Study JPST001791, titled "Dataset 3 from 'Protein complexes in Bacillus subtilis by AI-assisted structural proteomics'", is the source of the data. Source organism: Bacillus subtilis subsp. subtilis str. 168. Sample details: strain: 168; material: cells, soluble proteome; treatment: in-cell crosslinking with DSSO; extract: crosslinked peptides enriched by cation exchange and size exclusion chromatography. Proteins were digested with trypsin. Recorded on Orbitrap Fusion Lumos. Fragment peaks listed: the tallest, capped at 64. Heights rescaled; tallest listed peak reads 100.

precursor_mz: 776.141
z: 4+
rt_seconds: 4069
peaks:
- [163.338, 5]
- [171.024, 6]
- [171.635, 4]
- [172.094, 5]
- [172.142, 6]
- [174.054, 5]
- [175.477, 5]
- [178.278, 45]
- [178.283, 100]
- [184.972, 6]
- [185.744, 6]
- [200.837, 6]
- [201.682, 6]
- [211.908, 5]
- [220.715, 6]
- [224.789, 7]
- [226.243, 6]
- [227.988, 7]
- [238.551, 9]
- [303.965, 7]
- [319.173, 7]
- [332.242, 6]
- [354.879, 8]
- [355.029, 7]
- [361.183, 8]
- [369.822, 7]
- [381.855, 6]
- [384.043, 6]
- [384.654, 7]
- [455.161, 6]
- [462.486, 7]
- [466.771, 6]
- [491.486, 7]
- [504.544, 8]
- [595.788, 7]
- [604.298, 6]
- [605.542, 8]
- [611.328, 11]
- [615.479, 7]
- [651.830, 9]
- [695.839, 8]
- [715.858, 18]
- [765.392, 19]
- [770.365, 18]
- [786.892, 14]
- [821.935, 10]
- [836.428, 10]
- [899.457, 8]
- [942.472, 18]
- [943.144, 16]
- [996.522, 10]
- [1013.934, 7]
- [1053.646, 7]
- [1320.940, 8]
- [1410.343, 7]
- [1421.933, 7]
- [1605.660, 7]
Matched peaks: 361.183 y3 +GER, 611.328 y5 +HL, 996.522 y9, 786.892 y14++, 836.428 y15++ +V, 899.457 y23+++, 942.472 y24+++ +E, 651.830 b10++, 715.858 b11++ +Q, 765.392 b12++ +V, 821.935 b13++ +L
Ranked matches: {"YIEDFRHVEIQVLADNYGNTIHLGER": 0.90}
Formula: C138H209N39O43; Cleavages seen: 9 of 25; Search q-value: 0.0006; Species: Bacillus subtilis; Precursor neutral mass: 3100.535 Da